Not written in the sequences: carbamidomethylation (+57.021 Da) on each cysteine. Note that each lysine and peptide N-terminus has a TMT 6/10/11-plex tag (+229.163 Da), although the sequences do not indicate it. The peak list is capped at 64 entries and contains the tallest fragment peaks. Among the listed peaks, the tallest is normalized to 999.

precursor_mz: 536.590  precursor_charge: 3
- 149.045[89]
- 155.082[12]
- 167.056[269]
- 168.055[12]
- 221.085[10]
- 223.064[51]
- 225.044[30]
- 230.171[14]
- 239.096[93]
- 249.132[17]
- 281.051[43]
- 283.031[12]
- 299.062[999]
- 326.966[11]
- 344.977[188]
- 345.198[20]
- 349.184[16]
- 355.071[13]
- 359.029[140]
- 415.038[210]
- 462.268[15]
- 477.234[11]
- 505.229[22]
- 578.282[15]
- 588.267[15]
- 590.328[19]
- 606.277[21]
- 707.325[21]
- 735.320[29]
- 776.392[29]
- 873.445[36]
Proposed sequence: no reliable match
Observed mass: 1606.748 Da

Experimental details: The sample was sourced from Mus musculus.